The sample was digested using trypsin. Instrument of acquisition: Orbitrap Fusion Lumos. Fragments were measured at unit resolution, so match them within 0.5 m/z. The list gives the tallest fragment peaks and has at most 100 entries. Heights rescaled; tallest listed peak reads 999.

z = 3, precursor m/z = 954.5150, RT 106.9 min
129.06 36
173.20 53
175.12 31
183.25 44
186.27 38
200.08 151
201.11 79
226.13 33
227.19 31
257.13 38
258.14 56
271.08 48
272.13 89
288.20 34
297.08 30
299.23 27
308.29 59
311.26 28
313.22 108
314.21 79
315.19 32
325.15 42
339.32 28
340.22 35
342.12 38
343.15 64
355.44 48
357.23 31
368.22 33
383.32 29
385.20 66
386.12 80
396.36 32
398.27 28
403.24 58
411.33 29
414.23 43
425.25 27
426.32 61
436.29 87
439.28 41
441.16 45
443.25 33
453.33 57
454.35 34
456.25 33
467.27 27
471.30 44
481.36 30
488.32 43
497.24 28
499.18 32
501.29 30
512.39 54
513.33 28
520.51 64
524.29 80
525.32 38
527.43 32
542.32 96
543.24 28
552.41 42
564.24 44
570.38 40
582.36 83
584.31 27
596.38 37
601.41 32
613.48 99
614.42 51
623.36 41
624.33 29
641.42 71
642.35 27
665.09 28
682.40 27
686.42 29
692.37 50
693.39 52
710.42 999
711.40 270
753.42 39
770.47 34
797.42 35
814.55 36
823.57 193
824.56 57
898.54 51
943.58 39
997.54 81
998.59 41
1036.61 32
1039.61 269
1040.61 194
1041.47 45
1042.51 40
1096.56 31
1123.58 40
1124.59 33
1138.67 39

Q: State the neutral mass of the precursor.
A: A neutral mass of 2860.523 Da follows from (m/z − 1.00728) × 3.

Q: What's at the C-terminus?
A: Lysine, K.

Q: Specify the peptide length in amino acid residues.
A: It contains 27 residues.

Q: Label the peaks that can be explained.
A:
m/z 272.13: b3
m/z 325.15: b4-H2O
m/z 343.15: b4
m/z 403.24: y3
m/z 471.30: b5
m/z 524.29: b6-H2O
m/z 542.32: b6
m/z 543.24: b6 M+1
m/z 596.38: y5-NH3
m/z 613.48: y5 or b12^2+
m/z 623.36: b7-H2O
m/z 641.42: b7
m/z 642.35: b7 M+1
m/z 710.42: y6
m/z 711.40: y6 M+1
m/z 753.42: b8-NH3
m/z 770.47: b8
m/z 823.57: y7
m/z 824.56: y7 M+1
m/z 898.54: b9
m/z 997.54: b10
m/z 998.59: b10 M+1
m/z 1036.61: y9
m/z 1096.56: b11
m/z 1123.58: y10
m/z 1124.59: y10 M+1

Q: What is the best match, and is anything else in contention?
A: SLAAQAVEQVVEQGQSLSNVLPPLQQK
Conf.: almost certain

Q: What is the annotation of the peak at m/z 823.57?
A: For m/z 823.57, the assignment is y7: the last 7 residues (LPPLQQK), charge 1+.